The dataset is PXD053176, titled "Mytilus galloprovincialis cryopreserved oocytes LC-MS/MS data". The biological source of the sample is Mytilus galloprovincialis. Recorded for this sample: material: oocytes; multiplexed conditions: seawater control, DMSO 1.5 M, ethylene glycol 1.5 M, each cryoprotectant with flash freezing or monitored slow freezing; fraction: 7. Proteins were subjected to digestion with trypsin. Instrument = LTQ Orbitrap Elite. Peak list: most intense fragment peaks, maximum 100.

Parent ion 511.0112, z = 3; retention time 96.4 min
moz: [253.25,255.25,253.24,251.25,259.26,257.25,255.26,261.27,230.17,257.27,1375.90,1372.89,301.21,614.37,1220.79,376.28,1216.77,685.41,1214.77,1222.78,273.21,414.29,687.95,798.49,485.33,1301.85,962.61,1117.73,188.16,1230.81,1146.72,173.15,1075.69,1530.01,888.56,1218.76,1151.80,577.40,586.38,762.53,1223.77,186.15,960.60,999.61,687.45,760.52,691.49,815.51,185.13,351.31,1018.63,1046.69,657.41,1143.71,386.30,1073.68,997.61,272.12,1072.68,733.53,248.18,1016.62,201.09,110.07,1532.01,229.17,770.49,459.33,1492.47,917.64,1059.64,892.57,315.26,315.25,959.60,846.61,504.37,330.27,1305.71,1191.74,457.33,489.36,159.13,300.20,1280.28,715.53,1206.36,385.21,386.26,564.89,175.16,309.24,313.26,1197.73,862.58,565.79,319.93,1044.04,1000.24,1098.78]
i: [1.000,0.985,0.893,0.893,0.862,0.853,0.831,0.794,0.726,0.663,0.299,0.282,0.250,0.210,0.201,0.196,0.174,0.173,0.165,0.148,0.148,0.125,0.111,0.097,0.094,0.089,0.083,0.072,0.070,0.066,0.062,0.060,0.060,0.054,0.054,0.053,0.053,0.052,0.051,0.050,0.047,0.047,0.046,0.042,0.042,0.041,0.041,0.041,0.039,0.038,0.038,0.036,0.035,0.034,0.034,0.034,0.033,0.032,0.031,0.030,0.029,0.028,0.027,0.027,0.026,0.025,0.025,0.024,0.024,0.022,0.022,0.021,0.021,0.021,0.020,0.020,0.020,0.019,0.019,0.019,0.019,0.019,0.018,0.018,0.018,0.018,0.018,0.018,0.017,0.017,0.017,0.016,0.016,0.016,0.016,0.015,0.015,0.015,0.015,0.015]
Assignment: [+229.1629]-ALAEALK[+229.1629]K[+229.1629], probability 90%
Modified residues: a TMT 6/10/11-plex tag on the N-terminus, a TMT 6/10/11-plex tag on K7 and a TMT 6/10/11-plex tag on K8 | Formula: C62[13C]12H130N13[15N]3O17 | Matched intensity: 18% | Bond coverage: 7 of 7 | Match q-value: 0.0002 | Residues whose order the peaks leave open: none
Fragment ions: 230.17 intact tag | 273.21 a1+ | 301.21 b1+ | 376.28 y1+ | 386.30 a2+ | 414.29 b2+ | 457.33 a3+ | 459.33 y4++ | 485.33 b3+ | 586.38 a4+ | 614.37 b4+ | 657.41 a5+ | 685.41 b5+ | 715.53 y2-H2O+ | 733.53 y2+ | 770.49 a6+ | 798.49 b6+ | 846.61 y3+ | 917.64 y4+ | 1046.69 y5+ | 1117.73 y6+ | 1230.81 y7+